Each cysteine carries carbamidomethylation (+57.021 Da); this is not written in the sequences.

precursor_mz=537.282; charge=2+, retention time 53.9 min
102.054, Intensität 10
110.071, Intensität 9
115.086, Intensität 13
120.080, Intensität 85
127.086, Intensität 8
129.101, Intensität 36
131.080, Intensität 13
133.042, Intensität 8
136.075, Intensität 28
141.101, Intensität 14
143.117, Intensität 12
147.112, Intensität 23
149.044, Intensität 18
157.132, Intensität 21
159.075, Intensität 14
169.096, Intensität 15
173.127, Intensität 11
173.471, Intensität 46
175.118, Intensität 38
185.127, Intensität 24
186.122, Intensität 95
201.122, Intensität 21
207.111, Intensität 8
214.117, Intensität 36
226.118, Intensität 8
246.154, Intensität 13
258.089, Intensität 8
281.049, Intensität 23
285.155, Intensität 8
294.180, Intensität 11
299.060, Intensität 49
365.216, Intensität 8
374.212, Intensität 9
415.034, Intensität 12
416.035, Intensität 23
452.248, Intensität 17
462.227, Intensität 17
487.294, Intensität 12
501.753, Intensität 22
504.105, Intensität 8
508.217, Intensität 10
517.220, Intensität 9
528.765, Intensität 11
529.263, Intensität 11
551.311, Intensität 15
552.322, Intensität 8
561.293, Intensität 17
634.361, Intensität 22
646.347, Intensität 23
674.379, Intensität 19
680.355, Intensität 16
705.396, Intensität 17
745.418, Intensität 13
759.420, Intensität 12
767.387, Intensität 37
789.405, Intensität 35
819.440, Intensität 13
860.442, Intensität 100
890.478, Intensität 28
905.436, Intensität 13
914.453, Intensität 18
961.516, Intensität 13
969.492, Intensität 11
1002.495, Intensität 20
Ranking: {"NVADLVSEAR": "99%"}
Mods: none
Chemical formula: C44H76N14O17
Calculated monoisotopic mass: 1072.5513 Da
Intensity explained: 31%
From protein: Galactokinase (H4Q32_016387, A0ABQ8M611)
Organism: Labeo rohita
Ions assigned:
immonium E: 102.054
y1: 175.118
a2: 186.122
b2: 214.117
y2: 246.154
b3: 285.155
y4: 462.227
precursor-17^2: 528.765
precursor-17^2 iso1: 529.263
y5: 561.293
y6: 674.379
y7: 789.405
y8: 860.442
Further peaks fit a co-eluting peptide: LAANAFLAQR, charge 2, m/z 537.81; its peaks: b2 185.127, y3 374.212, y4 487.294, y5 634.361, y6 705.396, y7 819.440, y8 890.478, y9 961.516

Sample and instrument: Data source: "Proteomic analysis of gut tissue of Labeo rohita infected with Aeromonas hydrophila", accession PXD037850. The origin of the sample is Labeo rohita. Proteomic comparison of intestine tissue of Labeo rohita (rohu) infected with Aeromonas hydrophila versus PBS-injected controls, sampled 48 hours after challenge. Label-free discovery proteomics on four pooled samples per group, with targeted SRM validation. Experimental condition: material: intestine tissue; treatment: vehicle (PBS injection); time: 48 hours post infection. Protease for the digest: trypsin. Peptides were fragmented with HCD and the spectra were recorded on Orbitrap Fusion.